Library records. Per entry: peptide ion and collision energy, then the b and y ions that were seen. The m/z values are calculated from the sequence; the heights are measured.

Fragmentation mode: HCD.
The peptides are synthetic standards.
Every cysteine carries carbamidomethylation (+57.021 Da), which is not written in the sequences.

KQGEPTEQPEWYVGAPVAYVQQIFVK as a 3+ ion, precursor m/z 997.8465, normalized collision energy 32
147.113 11 y1
197.128 26 y3^2+
246.181 6 y2
257.161 2 b2
393.250 21 y3
443.225 23 b4
449.717 3 b8^2+
498.243 2 b9^2+
506.334 11 y4
562.765 5 b10^2+
634.392 15 y5
641.325 6 b6
646.374 25 y11^2+
655.804 29 b11^2+
737.336 23 b12^2+
762.451 27 y6
770.368 16 b7
786.870 7 b13^2+
815.381 9 b14^2+
850.899 8 b15^2+
861.519 24 y7
898.427 45 b8
984.479 2 b18^2+
995.479 2 b9
1024.583 35 y8
1047.557 5 y18^2+
1095.620 45 y9
1124.522 27 b10
1194.688 11 y10
1291.741 100 y11
1310.601 16 b11
1362.778 7 y12
1419.799 36 y13
1473.664 8 b12
1518.868 10 y14
1572.733 5 b13
1629.754 3 b14
1681.931 4 y15
1700.792 12 b15

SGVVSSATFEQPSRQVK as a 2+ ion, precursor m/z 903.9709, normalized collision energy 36
145.061 5 b2
147.113 7 y1
244.129 100 b3
246.181 2 y2
343.198 15 b4
374.240 3 y3
430.230 6 b5
530.341 2 y4
588.299 2 b7
610.325 2 y10^2+
617.373 2 y5
645.844 2 y11^2+
689.346 8 b8
714.426 68 y6
732.876 11 y13^2+
782.410 9 y14^2+
842.484 34 y7
971.527 30 y8
1118.595 38 y9
1190.569 2 b12
1219.643 44 y10
1290.680 28 y11
1377.712 27 y12
1464.744 38 y13
1563.812 7 y14

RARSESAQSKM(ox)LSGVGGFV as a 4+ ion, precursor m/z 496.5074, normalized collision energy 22
118.086 47 y1
265.155 15 y2
322.176 1 y3
379.198 2 y4
443.728 7 b8^2+
454.570 1 b12^3+
483.581 2 b13^3+
487.244 4 b9^2+
502.588 5 b14^3+
535.611 15 b15^3+
549.287 2 y11^2+
554.618 8 b16^3+
573.625 100 b17^3+
613.316 91 y12^2+
622.648 97 b18^3+
624.809 2 b11^2+
681.351 1 b12^2+
724.867 1 b13^2+
859.934 3 b17^2+

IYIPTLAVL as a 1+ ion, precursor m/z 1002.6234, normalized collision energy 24
277.155 6 b2
390.239 5 b3
415.292 1 y4
588.339 12 b5
613.392 100 y6
701.423 26 b6
726.476 10 y7
772.460 43 b7
871.529 60 b8

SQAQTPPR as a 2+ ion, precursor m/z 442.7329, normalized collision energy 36
175.119 39 y1
216.098 61 b2
272.172 14 y2
287.135 12 b3
369.224 52 y3
470.272 34 y4
598.331 35 y5
669.368 100 y6

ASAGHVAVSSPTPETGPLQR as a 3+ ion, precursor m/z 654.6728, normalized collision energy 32
159.076 3 b2
175.119 7 y1
257.161 4 y4^2+
303.178 4 y2
336.195 3 y6^2+
416.262 1 y3
424.194 10 b5
434.220 1 b10^2+
449.243 67 y8^2+
482.746 2 b11^2+
499.767 2 y9^2+
513.314 18 y4
523.262 27 b6
533.270 4 b12^2+
548.293 3 y10^2+
570.336 31 y5
594.299 24 b7
646.318 4 b14^2+
671.383 62 y6
693.368 34 b8
780.400 11 b9
800.426 24 y7
867.432 22 b10
897.479 100 y8
964.485 2 b11
998.527 7 y9
1065.532 15 b12
1095.579 5 y10
1291.628 2 b14

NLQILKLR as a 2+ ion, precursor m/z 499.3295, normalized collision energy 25
228.134 43 b2
356.193 43 b3
385.766 57 y6^2+
416.298 29 y3
442.308 43 y7^2+
469.277 14 b4
529.382 57 y4
642.466 71 y5
770.525 100 y6

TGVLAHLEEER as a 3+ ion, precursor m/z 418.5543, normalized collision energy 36
159.076 24 b2
175.119 37 y1
258.145 5 b3
304.162 45 y2
406.698 62 y6^2+
433.204 22 y3
442.217 14 y7^2+
498.759 4 y8^2+
562.247 52 y4
675.331 100 y5
812.390 36 y6
883.427 35 y7
996.511 9 y8

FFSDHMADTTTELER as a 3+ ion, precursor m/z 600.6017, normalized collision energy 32
175.119 40 y1
295.144 15 b2
304.162 20 y2
417.246 54 y3
476.187 7 b8^2+
546.288 73 y4
634.262 17 b5
647.336 100 y5
652.301 20 y11^2+
709.814 6 y12^2+
748.384 45 y6
753.330 47 y13^2+
765.302 17 b6
826.865 33 y14^2+
836.340 7 b7
849.431 24 y7
951.367 24 b8
964.458 29 y8
1035.495 59 y9
1166.536 29 y10

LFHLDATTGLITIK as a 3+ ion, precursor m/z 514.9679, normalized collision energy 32
147.113 41 y1
237.668 3 y4^2+
260.197 23 y2
261.160 8 b2
294.210 3 y5^2+
313.668 7 b5^2+
349.187 4 b6^2+
361.245 50 y3
373.245 6 y7^2+
398.219 56 b3
474.329 54 y4
511.303 20 b4
587.413 25 y5
626.330 15 b5
644.434 100 y6
697.367 38 b6
715.406 3 y13^2+
745.482 58 y7
798.414 14 b7
846.529 8 y8
917.567 3 y9
956.484 9 b9
1032.594 2 y10
1069.568 4 b10

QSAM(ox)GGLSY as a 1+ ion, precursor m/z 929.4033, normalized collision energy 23
269.113 4 y2
287.135 4 b3
382.197 3 y3
434.170 34 b4
439.219 1 y4
491.192 13 b5
496.240 13 y5
548.213 17 b6
643.276 69 y6
661.297 100 b7
714.313 39 y7
748.329 67 b8
801.345 6 y8